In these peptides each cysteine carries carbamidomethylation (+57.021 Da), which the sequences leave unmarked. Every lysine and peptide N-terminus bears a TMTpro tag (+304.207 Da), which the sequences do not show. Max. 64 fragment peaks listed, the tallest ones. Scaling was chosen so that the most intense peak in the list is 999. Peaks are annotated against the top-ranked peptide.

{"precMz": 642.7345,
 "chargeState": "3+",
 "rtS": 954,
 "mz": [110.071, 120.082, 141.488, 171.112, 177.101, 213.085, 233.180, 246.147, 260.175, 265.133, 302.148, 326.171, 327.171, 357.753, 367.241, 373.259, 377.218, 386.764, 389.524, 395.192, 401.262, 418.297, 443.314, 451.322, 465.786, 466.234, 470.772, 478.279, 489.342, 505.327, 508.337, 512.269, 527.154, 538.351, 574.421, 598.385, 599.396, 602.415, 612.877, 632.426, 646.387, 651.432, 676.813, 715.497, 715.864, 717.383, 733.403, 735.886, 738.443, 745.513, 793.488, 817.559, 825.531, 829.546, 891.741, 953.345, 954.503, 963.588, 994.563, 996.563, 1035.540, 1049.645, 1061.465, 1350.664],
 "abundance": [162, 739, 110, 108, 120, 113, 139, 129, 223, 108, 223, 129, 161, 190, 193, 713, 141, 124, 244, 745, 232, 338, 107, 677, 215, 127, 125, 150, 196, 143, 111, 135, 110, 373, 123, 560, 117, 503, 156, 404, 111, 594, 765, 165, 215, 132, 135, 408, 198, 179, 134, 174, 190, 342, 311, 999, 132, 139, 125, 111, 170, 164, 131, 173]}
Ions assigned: y1+ 451.322 | y2+ 538.351 | y3+ 651.432 | b1+ 418.297 | b2+ 489.342 | b3+ 602.415 | b4+ 715.497 | b6+ 829.546 | a3+ 574.421 | Imm-F 120.082
Ranked matches: {"LALIGGLEGFLSK": "confident"}
Modified residues: only the fixed ones
Molecular formula: C78[13C]14H154N16[15N]4O23
Calculated mass: 1925.1847 Da
Error: -1.6 ppm
Bonds covered: 8 of 12
Residues whose order the peaks leave open: L7-F10

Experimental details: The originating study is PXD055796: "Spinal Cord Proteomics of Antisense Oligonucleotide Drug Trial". The sample was taken from Homo sapiens. Protein cleavage by trypsin. Precursors were fragmented using HCD; instrument: Orbitrap Astral.